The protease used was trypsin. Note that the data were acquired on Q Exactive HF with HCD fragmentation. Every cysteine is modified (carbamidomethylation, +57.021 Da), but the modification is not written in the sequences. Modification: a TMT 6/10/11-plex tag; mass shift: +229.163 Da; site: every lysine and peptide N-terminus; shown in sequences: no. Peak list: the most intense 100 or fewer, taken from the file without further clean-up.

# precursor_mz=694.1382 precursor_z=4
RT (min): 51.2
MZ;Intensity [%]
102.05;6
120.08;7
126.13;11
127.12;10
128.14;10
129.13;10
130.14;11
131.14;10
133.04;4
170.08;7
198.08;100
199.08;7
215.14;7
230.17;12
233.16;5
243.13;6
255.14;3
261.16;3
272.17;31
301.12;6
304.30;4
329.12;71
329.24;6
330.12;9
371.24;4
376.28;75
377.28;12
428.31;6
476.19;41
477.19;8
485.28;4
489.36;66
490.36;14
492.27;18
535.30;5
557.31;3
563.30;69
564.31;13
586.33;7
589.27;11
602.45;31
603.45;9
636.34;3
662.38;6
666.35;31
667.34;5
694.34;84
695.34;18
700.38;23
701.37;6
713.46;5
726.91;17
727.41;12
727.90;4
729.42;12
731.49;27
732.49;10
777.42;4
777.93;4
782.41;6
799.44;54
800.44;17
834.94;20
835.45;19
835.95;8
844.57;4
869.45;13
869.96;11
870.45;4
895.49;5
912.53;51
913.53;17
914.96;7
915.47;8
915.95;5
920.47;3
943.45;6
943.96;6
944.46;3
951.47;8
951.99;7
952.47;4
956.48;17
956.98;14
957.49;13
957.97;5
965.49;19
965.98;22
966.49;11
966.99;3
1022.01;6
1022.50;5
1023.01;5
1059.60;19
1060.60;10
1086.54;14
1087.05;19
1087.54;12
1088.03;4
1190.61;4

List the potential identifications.
1) VVWDLDRPLETDCTLELLK (99%)

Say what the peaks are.
102.05 -> imm(E) | 126.13 -> reporter ion | 127.12 -> reporter ion | 128.14 -> reporter ion | 129.13 -> reporter ion | 130.14 -> reporter ion | 131.14 -> reporter ion | 133.04 -> imm(C(cam)) | 230.17 -> tag ion | 329.24 -> b1 | 376.28 -> y1 | 377.28 -> y1 isotope | 428.31 -> b2 | 489.36 -> y2 | 490.36 -> y2 isotope | 557.31 -> b7++ | 602.45 -> y3 | 603.45 -> y3 isotope | 662.38 -> b9++ | 713.46 -> y4-H2O | 726.91 -> b10++ | 727.41 -> b10++ isotope | 729.42 -> b4 | 731.49 -> y4 | 732.49 -> y4 isotope | 777.42 -> b11++ | 777.93 -> b11++ isotope | 834.94 -> b12++ | 835.45 -> b12++ isotope | 835.95 -> b12++ 2nd isotope | 844.57 -> y5 | 914.96 -> b13++ | 956.48 -> b14-H2O++ | 956.98 -> b14-H2O++ isotope | 957.49 -> b14-H2O++ 2nd isotope | 965.49 -> b14++ | 965.98 -> b14++ isotope | 966.49 -> b14++ 2nd isotope | 966.99 -> b14++ 3rd isotope | 1022.01 -> b15++ | 1022.50 -> b15++ isotope | 1023.01 -> b15++ 2nd isotope | 1086.54 -> b16++ | 1087.05 -> b16++ isotope | 1190.61 -> b18-H2O++

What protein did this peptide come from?
Threonine--tRNA ligase 1, cytoplasmic (Tars1, Q5XHY5), residues 97 to 115.

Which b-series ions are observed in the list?
b1, b2, b4, b7, b9, b10, b11, b12, b13, b14, b15 and b16.